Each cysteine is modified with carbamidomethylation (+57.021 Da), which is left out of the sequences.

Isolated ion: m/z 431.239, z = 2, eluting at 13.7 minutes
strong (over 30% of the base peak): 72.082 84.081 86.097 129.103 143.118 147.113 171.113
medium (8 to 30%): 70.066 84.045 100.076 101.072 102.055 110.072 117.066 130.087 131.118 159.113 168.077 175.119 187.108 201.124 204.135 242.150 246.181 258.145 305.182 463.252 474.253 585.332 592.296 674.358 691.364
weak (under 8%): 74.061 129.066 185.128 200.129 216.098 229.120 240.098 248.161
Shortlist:
1) AVVESAGTK (prob. 0.99)
Bonds covered: 6 of 8
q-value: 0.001
Protein match: RNA helicase (ddx-27, Q95XM9)
Species: Caenorhabditis elegans
Measured neutral mass: 860.463 Da
Residues the ladder does not order: A1-V2, S5-A6
Fragment ions:
immonium V: 72.082
immonium T: 74.061
immonium E-H2O: 84.045
immonium K-NH3: 84.081
internal-AG-CO: 101.072
immonium E: 102.055
internal-AG: 129.066
y1-H2O: 129.103
y1-NH3: 130.087
a2: 143.118
y1: 147.113
b2: 171.113
internal-VE-CO: 201.124
internal-SAG: 216.098
internal-VE: 229.120
y2: 248.161
y3: 305.182
y5: 463.252
y6: 592.296
y7: 691.364

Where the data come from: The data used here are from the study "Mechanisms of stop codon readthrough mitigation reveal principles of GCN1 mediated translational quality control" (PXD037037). Organisms in this study: Caenorhabditis elegans and Homo sapiens. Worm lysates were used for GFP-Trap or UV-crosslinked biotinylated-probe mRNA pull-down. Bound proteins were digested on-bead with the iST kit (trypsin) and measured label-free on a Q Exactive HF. The digesting enzyme was trypsin. Which instrument and fragmentation? Q Exactive HF and HCD.